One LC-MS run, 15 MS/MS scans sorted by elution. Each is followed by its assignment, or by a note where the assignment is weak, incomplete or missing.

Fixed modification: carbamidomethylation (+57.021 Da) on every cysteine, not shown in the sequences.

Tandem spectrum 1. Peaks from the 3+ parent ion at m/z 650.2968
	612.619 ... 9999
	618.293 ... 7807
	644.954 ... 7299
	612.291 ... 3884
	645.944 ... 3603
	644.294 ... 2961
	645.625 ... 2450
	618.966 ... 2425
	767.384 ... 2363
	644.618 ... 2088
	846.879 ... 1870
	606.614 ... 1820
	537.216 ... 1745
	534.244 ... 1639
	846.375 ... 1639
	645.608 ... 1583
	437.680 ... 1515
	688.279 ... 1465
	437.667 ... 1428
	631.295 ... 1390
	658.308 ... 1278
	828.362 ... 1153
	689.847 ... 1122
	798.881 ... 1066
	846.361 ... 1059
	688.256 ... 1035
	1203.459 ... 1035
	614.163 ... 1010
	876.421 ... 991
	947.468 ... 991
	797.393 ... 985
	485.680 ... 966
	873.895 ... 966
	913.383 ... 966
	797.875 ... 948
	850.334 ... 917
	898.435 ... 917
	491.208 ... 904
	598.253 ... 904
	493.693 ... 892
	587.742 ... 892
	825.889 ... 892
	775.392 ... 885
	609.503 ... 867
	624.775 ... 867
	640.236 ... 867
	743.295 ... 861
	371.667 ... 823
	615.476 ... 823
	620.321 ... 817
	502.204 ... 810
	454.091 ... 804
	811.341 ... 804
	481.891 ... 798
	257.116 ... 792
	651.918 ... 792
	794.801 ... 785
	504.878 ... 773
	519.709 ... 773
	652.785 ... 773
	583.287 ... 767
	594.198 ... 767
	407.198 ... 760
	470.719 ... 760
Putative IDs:
* PSDHHNWQATLQNESGK	0.85
* other	0.15
Modified residues: none | Matched intensity: 14%
Marked peaks: 534.244 y5, 775.392 y7, 876.421 y8, 947.468 y9, 688.279 b6, 437.680 b7^2, 587.742 b10^2, 644.294 b11^2, 873.895 y15-H2O^2, 644.618 precursor-NH3^3

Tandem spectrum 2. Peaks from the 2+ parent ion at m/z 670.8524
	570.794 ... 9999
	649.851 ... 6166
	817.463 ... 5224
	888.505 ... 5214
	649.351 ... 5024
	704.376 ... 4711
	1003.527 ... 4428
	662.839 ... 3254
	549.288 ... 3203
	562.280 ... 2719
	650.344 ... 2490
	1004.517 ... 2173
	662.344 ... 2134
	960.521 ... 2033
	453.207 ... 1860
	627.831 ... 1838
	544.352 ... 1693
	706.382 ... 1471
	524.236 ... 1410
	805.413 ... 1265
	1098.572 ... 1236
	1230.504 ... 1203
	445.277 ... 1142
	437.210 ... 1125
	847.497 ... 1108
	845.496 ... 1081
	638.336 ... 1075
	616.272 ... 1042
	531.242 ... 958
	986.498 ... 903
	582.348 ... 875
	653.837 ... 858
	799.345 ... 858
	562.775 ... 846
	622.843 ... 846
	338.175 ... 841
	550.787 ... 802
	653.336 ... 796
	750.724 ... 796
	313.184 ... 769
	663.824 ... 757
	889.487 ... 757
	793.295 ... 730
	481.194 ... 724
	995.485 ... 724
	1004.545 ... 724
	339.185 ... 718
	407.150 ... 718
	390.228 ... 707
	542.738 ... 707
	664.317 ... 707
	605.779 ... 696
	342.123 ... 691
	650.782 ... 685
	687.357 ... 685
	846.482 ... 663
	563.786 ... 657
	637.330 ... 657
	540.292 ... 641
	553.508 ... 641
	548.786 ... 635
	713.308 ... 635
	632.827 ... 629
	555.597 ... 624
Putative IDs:
* SLHDALCVVK(carb)R	0.90
Modified residues: carbamylation on K10 | Matched intensity: 44%
Marked peaks: 445.277 y3, 544.352 y4, 704.376 y5, 817.463 y6, 888.505 y7, 1003.527 y8, 570.794 y9^2, 338.175 b3, 453.207 b4, 524.236 b5, 637.330 b6, 995.485 b9, 687.357 y5-NH3, 986.498 y8-NH3, 562.280 y9-NH3^2, 662.344 precursor-NH3^2, 437.210 int(LHDA)

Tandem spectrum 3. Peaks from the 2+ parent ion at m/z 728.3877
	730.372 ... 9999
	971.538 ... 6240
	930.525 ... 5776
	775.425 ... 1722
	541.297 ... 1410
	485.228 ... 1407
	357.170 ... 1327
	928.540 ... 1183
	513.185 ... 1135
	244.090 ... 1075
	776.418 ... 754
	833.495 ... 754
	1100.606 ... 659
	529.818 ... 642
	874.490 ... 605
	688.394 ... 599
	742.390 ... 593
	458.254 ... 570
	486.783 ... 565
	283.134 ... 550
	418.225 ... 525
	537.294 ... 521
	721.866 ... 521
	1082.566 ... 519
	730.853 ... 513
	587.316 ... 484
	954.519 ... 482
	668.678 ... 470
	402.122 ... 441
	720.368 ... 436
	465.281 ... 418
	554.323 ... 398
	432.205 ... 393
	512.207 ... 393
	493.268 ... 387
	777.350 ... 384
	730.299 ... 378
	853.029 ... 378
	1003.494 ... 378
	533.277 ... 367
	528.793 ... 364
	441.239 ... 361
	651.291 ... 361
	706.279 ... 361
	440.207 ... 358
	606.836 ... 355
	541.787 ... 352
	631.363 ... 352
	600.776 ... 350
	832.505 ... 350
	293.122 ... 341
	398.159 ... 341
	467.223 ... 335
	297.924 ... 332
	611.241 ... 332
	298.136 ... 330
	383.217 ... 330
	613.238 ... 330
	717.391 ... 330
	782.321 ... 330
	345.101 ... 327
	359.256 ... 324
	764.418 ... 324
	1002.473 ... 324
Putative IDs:
* GGEIQPVSVK(carb)VGDK	0.85
* other	0.15
Modified residues: carbamylation on K10 | Matched intensity: 32%
Marked peaks: 418.225 y4, 688.394 y6, 775.425 y7, 874.490 y8, 971.538 y9, 606.836 y11^2, 244.090 b3, 357.170 b4, 485.228 b5, 954.519 y9-NH3, 1082.566 y10-NH3, 541.297 y10-H2O^2, 541.787 y10-NH3^2, 467.223 b5-H2O, 554.323 int(PVSVK(carb))

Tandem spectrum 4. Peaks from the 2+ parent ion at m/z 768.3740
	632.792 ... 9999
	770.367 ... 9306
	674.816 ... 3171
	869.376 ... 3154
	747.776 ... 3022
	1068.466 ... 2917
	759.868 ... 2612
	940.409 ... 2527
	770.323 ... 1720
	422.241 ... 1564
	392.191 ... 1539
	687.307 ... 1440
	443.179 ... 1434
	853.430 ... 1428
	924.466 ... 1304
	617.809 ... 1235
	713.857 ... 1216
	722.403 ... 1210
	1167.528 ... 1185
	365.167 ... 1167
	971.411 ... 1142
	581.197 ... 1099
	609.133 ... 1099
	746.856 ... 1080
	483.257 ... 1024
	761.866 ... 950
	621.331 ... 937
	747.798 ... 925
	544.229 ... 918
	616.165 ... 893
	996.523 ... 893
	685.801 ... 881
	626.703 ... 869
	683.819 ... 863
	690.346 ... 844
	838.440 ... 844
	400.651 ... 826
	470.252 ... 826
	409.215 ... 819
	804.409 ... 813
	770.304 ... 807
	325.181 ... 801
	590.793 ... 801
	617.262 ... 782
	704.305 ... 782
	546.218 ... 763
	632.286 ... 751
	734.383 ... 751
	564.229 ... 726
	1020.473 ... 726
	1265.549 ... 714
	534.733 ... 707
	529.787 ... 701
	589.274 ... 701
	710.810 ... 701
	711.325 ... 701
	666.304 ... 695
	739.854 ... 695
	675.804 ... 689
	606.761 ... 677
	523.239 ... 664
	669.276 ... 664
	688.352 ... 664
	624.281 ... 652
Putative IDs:
* IGTPVQATNMNDFK	0.90
Modified residues: none | Matched intensity: 33%
Marked peaks: 409.215 y3, 523.239 y4, 869.376 y7, 940.409 y8, 1068.466 y9, 534.733 y9^2, 1167.528 y10, 632.792 y11^2, 624.281 y11-NH3^2, 674.816 y12-NH3^2, 759.868 precursor-NH3^2, 325.181 int(PVQ)

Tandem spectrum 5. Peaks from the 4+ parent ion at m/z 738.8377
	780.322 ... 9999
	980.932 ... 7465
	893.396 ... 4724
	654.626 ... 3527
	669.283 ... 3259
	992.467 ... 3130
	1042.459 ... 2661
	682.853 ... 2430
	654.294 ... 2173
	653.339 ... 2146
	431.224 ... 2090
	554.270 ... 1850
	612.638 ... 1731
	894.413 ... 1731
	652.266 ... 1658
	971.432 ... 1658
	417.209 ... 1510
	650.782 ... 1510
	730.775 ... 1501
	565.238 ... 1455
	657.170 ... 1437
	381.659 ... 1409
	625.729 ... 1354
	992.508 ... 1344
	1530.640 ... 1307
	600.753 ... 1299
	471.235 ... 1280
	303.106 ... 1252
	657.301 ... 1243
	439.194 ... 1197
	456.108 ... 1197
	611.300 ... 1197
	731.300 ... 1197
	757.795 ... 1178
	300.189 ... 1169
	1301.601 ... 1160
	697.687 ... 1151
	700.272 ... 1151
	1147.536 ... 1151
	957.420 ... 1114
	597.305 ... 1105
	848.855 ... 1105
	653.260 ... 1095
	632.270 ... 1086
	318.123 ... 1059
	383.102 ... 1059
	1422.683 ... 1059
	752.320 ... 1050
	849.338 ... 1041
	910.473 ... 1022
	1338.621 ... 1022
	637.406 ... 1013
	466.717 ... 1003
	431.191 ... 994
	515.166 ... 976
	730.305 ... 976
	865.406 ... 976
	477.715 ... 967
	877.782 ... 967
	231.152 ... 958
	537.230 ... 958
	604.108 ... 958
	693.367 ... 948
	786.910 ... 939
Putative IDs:
* HVN(deam)GQDQIVPGLYACGEAACASVHGANR	0.85
* HVNGQ(deam)DQIVPGLYACGEAACASVHGANR	0.05
The fragments leave the site open.
Modified residues: deamidation on N3 | Matched intensity: 53%
Marked peaks (first sequence): 417.209 y4, 554.270 y5, 653.339 y6, 971.432 y9, 1042.459 y10, 730.305 y14^2, 1530.640 y15, 565.238 y16^3, 980.932 y19^2, 654.294 y19^3, 537.230 b5, 652.266 b6, 780.322 b7, 893.396 b8, 992.467 b9, 1422.683 b13, 477.715 y9-NH3^2, 318.123 b6-NH3^2, 381.659 b7-H2O^2, 752.320 a7, 865.406 a8, 303.106 int(AAC), 431.224 int(PGLY), 654.626 y19^3 M+1

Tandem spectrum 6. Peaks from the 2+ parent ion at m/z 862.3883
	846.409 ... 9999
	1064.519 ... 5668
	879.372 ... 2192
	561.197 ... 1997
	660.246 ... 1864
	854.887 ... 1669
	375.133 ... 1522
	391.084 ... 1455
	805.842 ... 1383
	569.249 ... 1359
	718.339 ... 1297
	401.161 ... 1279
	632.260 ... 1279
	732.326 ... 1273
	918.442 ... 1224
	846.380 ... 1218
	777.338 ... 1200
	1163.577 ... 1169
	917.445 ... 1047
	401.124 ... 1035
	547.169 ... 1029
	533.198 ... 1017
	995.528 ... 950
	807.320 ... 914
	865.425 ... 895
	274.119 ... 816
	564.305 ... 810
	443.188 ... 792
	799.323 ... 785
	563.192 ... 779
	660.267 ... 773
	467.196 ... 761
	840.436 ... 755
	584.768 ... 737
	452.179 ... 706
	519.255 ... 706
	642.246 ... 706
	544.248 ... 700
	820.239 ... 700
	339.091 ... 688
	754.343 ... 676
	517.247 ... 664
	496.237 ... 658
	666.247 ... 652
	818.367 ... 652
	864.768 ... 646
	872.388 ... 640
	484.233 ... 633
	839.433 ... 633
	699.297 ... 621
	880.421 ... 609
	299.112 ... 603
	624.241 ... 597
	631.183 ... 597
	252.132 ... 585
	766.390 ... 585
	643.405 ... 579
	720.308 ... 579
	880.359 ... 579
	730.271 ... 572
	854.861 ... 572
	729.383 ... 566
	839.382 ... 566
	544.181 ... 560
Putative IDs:
* LGDN(deam)CVFAPADVTSEK	0.85
* other	0.15
Modified residues: deamidation on N4 | Matched intensity: 46%
Marked peaks: 846.409 y8, 917.445 y9, 1064.519 y10, 1163.577 y11, 777.338 y14^2, 805.842 y15^2, 401.161 b4, 561.197 b5, 660.267 b6, 807.320 b7, 732.326 y7-NH3, 642.246 b6-H2O, 533.198 a5, 632.260 a6, 391.084 int(DN(deam)C), 484.233 int(PADVT), 918.442 y9 M+1

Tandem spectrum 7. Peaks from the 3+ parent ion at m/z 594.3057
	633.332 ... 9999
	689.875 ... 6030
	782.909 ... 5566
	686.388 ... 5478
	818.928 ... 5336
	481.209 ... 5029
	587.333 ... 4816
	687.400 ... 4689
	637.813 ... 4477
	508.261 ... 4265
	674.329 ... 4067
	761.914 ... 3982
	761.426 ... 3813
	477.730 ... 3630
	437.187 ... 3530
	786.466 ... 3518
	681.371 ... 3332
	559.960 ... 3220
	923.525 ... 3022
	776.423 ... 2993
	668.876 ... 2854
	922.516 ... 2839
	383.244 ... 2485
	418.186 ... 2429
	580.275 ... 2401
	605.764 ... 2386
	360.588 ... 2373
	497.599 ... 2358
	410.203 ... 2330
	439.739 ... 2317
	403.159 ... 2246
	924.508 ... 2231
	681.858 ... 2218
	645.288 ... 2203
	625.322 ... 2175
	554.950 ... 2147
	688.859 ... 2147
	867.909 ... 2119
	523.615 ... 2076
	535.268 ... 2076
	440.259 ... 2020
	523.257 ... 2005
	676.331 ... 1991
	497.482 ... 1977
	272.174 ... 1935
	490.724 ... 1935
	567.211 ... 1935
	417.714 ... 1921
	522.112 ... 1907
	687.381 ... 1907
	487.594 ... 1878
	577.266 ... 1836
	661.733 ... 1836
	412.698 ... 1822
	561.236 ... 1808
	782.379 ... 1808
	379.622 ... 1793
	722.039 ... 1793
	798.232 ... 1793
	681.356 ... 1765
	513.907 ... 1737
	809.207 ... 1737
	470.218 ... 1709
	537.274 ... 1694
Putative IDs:
* TDWLDGK(carb)HVVFGHVK	0.80
* other	0.20
Marked peaks: 383.244 y3, 440.259 y4, 587.333 y5, 686.388 y6, 922.516 y8, 633.332 y11^2, 689.875 y12^2, 782.909 y13^2, 403.159 b3, 681.371 y12-NH3^2, 481.209 int(DGK(carb)H), 923.525 y8 M+1

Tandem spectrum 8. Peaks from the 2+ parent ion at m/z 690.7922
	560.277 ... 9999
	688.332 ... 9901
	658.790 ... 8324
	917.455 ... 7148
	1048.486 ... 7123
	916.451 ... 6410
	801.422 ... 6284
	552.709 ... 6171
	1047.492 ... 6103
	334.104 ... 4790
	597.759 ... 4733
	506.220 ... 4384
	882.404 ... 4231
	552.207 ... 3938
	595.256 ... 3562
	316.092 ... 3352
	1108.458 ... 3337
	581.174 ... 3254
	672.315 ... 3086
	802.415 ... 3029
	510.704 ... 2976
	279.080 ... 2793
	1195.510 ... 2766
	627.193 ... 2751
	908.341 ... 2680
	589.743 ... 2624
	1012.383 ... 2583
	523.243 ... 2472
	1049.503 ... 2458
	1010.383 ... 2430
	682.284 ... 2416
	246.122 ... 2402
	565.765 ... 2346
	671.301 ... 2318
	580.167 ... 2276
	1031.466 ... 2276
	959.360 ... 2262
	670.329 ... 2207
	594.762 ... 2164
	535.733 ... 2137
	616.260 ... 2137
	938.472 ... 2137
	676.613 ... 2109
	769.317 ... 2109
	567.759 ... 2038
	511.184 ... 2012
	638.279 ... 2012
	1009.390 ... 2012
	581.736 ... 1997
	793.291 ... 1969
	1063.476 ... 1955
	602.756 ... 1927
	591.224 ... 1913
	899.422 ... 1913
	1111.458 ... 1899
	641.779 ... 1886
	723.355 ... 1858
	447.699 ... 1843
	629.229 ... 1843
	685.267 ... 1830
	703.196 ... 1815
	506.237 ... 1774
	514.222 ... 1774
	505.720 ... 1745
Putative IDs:
* GEM(ox)MDLQHGSLF	0.98
Modified residues: oxidation on M3 | Matched intensity: 35%
Marked peaks: 560.277 y5, 688.332 y6, 801.422 y7, 916.451 y8, 1047.492 y9, 597.759 y10^2, 334.104 b3, 580.167 b5, 670.329 y6-H2O, 671.301 y6-NH3, 899.422 y8-NH3, 565.765 y10-CH4SO^2, 316.092 b3-H2O, 682.284 precursor-NH3^2, 917.455 y8 M+1

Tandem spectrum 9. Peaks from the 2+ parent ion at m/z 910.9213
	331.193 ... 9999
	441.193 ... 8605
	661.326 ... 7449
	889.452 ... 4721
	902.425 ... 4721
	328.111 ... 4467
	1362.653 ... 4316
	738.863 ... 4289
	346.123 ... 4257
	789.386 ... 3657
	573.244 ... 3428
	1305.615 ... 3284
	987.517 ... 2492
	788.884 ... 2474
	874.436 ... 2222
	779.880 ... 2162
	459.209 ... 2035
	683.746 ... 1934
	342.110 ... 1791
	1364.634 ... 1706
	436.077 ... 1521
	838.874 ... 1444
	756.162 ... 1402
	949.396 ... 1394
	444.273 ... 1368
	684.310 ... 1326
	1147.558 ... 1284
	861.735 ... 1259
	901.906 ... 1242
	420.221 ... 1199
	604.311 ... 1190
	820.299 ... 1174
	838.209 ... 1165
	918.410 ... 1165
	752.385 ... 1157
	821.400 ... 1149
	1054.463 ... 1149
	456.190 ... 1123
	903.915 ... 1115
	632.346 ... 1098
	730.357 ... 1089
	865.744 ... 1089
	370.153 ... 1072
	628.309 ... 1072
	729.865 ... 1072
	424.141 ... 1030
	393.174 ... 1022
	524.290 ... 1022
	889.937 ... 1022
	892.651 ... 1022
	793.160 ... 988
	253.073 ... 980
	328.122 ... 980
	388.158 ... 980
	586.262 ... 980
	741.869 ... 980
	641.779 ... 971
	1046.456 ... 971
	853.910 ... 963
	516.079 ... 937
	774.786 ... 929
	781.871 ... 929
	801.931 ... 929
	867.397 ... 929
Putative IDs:
* N(deam)ETLGGTCLNVGCIPSK	0.95
Modified residues: deamidation on N1 | Matched intensity: 56%
Marked peaks: 331.193 y3, 444.273 y4, 604.311 y5, 661.326 y6, 874.436 y8, 987.517 y9, 1147.558 y10, 1305.615 y12, 1362.653 y13, 788.884 y15^2, 346.123 b3, 459.209 b4, 573.244 b6, 729.865 y14-NH3^2, 779.880 y15-H2O^2, 328.111 b3-H2O, 441.193 b4-H2O, 901.906 precursor-H2O^2, 902.425 precursor-NH3^2, 388.158 int(CLN), 789.386 y15^2 M+1

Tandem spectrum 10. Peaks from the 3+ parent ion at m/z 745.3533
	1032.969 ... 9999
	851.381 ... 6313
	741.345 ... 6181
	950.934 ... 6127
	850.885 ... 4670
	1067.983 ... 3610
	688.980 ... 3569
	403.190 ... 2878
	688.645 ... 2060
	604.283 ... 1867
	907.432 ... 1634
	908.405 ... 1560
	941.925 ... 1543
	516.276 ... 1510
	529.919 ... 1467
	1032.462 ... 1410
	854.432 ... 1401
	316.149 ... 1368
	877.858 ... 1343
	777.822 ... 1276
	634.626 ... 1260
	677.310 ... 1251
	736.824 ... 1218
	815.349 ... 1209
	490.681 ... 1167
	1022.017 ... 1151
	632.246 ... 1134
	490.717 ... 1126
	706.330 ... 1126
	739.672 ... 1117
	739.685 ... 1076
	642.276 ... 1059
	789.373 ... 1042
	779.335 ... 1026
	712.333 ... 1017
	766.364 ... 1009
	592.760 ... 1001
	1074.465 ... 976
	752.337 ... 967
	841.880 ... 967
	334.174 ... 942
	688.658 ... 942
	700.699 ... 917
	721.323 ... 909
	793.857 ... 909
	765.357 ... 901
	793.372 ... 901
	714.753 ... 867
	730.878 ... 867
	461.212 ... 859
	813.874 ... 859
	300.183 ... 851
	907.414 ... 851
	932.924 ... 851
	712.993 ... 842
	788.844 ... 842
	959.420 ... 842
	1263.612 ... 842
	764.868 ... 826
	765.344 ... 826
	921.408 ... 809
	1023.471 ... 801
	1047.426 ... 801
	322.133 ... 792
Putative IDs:
* VAYSLN(deam)GHEFNFIHDVNEK	0.80
* VAYSLNGHEFN(deam)FIHDVNEK	0.15
The fragments leave the site open.
Marked peaks (first sequence): 604.283 y5, 741.345 y6, 854.432 y7, 764.868 y12^2, 793.372 y13^2, 850.885 y14^2, 907.432 y15^2, 950.934 y16^2, 1032.462 y17^2, 688.645 y17^3, 1067.983 y18^2, 334.174 b3, 706.330 b7, 841.880 y14-H2O^2, 941.925 y16-H2O^2, 1023.471 y17-H2O^2, 403.190 b4-H2O, 516.276 b5-H2O, 739.685 precursor-NH3^3, 316.149 int(SLN(deam)), 688.980 y17^3 M+1, 851.381 y14^2 M+1

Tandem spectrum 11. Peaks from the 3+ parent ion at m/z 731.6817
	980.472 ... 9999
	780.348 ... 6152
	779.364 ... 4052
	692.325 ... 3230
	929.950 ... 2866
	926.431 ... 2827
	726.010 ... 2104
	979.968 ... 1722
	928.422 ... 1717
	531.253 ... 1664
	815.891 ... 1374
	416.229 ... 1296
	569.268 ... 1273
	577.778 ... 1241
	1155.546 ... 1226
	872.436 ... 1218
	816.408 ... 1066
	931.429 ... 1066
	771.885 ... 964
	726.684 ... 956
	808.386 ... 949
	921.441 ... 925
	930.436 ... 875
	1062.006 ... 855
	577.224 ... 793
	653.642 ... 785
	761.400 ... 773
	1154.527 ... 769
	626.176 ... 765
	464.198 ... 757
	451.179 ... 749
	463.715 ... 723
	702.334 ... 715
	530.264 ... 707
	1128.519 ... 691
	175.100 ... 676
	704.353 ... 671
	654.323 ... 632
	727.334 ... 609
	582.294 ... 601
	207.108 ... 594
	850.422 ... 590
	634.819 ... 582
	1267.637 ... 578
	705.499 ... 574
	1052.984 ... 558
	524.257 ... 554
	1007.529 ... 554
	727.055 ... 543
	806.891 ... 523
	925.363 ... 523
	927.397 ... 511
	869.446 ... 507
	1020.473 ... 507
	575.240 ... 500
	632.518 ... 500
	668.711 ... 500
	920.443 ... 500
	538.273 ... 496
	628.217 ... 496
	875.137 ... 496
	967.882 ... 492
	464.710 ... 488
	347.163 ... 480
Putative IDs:
* AYTDLSRPYSLFSYNT(-h2o)QGK	0.35
* other	0.65
Marked peaks: 692.325 y6, 779.364 y7, 926.431 y8, 463.715 y8^2, 771.885 y13^2, 979.968 y17^2, 451.179 b4, 1154.527 b10, 577.778 b10^2, 1267.637 b11, 931.429 b16^2, 806.891 y14-NH3^2, 920.443 y16-H2O^2, 1052.984 y18-NH3^2, 569.268 b10-NH3^2, 207.108 a2, 726.010 precursor-NH3^3

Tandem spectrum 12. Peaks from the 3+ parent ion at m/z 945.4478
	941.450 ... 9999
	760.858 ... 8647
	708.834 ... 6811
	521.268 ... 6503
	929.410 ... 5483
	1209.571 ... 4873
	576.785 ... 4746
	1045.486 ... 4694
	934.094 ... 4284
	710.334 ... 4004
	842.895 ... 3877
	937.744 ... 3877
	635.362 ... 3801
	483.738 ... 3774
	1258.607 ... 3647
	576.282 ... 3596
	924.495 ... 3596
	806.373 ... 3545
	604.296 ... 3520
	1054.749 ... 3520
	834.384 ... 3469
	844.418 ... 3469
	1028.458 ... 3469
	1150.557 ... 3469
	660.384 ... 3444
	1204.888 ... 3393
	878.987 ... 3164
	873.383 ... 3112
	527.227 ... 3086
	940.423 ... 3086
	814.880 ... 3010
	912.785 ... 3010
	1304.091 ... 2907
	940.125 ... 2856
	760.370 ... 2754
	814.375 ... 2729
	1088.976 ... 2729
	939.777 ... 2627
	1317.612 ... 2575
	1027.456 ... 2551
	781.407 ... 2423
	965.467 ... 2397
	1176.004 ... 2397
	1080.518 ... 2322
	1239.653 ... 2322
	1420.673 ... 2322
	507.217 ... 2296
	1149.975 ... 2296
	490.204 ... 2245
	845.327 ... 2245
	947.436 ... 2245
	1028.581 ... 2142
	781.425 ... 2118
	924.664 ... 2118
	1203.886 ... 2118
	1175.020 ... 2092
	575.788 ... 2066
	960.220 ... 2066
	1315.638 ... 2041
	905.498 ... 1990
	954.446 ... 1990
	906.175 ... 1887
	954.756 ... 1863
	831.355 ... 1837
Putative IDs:
* HVGPGVLSM(ox)ANAGPNTN(deam)GSQFFICTIK	0.55
* HVGPGVLSM(ox)ANAGPN(deam)TNGSQFFICTIK	0.10
* other	0.35
The fragments leave the site open.
Marked peaks (first sequence): 521.268 y4, 781.425 y6, 1315.638 y11, 708.834 y12^2, 842.895 y15^2, 660.384 b7, 1150.557 b12, 575.788 b12^2, 604.296 b13^2, 760.370 b16^2, 1027.456 b21^2, 834.384 y15-NH3^2, 939.777 precursor-NH3^3

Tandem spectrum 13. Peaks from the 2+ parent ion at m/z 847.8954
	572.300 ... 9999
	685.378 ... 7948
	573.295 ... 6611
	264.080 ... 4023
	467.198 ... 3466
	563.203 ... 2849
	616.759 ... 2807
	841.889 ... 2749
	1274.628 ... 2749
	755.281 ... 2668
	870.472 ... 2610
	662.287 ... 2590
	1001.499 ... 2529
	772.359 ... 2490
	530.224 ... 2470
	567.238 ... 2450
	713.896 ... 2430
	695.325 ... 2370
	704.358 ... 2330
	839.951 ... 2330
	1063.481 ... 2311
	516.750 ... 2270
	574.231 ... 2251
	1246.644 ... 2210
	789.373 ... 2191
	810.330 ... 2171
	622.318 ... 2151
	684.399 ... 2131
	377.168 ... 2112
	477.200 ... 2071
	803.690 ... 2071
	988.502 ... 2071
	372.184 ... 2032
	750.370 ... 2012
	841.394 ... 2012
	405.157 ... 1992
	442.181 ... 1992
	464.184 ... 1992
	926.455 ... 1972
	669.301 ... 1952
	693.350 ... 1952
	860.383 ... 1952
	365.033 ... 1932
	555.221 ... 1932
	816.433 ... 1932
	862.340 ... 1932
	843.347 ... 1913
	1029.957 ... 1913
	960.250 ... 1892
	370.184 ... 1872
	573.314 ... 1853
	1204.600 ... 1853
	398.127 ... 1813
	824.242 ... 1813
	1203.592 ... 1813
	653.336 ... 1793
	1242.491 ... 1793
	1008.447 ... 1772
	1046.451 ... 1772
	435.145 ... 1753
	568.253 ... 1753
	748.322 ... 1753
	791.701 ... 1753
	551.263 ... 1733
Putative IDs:
* CMLSNTTAIAEAWAR	0.55
* other	0.45
Marked peaks: 816.433 y7, 988.502 y9, 1203.592 y11, 405.157 b3, 1063.481 b10, 693.350 y13-H2O^2, 862.340 b8-NH3, 1046.451 b10-NH3, 264.080 a2, 377.168 a3, 1204.600 y11 M+1

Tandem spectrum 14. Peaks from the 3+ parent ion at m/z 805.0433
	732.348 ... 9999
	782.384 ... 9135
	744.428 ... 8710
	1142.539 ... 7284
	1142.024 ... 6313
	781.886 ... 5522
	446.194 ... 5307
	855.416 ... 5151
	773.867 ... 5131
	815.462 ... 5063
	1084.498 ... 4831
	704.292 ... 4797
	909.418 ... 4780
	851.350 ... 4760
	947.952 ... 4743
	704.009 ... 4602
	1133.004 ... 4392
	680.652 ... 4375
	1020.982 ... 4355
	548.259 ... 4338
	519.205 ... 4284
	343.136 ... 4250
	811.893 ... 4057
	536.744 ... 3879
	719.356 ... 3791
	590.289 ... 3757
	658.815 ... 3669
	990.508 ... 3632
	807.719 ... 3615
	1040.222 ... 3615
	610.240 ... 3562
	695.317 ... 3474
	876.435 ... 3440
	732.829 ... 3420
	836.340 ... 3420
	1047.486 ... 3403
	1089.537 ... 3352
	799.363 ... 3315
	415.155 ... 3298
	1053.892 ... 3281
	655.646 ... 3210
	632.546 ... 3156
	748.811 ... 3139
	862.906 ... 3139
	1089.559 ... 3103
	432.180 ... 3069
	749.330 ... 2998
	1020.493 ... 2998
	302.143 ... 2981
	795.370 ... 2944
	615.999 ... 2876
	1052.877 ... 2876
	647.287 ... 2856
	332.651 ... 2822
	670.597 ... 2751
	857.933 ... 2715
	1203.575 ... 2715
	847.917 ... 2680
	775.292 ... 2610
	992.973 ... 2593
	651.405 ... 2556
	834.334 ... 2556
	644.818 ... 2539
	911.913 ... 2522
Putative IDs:
* SGPFGQIFRPDNFVFGQSGAGNN	0.90
Modified residues: none | Matched intensity: 30%
Marked peaks: 432.180 y5, 519.205 y6, 704.292 y8, 851.350 y9, 446.194 b5, 990.508 b9, 658.815 b12^2, 732.348 b13^2, 781.886 b14^2, 855.416 b15^2, 947.952 b17^2, 415.155 y5-NH3, 834.334 y9-NH3, 911.913 y17-NH3^2, 799.363 precursor-NH3^3, 782.384 b14^2 M+1

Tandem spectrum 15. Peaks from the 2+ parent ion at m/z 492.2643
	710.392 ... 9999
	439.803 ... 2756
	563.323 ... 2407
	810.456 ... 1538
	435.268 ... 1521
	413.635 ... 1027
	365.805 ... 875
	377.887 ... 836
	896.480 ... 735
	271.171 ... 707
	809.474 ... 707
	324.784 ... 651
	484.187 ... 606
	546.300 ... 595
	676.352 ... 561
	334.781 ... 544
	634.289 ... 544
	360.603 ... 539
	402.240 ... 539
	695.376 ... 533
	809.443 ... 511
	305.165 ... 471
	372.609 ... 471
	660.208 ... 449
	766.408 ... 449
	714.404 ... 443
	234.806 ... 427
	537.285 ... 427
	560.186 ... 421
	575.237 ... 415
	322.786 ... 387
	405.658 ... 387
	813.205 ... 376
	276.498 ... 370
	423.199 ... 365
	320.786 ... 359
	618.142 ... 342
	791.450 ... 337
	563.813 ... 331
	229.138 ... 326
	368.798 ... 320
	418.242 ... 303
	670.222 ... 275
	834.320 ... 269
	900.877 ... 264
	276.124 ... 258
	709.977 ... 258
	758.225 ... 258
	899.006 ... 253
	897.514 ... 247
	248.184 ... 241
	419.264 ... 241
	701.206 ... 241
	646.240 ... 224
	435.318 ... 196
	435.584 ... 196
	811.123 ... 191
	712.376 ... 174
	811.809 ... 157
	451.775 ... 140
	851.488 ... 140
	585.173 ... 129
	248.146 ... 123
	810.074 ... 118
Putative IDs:
* SSVFQFLR	0.98
Modified residues: none | Matched intensity: 39%
Marked peaks: 435.268 y3, 563.323 y4, 710.392 y5, 809.474 y6, 271.171 y2-NH3, 418.242 y3-NH3, 546.300 y4-NH3

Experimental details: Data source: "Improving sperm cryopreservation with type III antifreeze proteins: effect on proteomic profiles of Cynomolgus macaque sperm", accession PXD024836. Conditions of this sample: organism: Macaca fascicularis; material: sperm. The peptides result from digestion with trypsin. The mass spectrometer used for acquisition was timsTOF Pro.